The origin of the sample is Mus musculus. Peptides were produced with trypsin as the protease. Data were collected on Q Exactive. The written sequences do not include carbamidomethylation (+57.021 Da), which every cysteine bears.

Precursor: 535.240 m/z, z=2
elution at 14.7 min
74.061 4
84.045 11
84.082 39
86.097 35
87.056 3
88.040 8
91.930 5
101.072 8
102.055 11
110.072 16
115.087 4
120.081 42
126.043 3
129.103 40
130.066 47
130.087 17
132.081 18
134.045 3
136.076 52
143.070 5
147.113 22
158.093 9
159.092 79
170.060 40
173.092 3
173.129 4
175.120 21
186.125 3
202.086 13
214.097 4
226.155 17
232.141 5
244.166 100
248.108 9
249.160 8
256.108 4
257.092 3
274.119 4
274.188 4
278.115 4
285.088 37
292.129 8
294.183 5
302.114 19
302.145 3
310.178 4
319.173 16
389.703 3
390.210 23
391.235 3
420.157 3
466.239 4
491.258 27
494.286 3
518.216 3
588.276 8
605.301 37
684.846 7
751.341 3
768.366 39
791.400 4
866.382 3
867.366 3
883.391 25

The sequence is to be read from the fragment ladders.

Converting the precursor at m/z 535.240 (2+) to neutral mass gives 1068.465 Da.

For the y series, read from the C-terminus and start from water plus a proton (19.018):
y1 175.120: +156.102 = R
y2 232.141: +57.021 = G
y3 319.173: +87.032 = S
y4 390.210: +71.037 = A
y5 491.258: +101.048 = T
y6 605.301: +114.043 = N
y7 768.366: +163.065 = Y
y8 883.391: +115.025 = D
Mass difference, last y ion to MH+: 186.08 = W

Spectrum assigned to WDYNTASGR (calc. 1068.462 Da).

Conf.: 0.99
Interpreted peaks:
74.061  immonium T
87.056  immonium N
88.040  immonium D
136.076  immonium Y
158.093  y(1)-NH3
159.092  immonium W
175.120  y(1)
232.141  y(2)
274.119  a(2)
302.114  b(2)
302.145  y(3)-NH3
319.173  y(3)
390.210  y(4)
491.258  y(5)
588.276  y(6)-NH3
605.301  y(6)
751.341  y(7)-NH3
768.366  y(7)
883.391  y(8)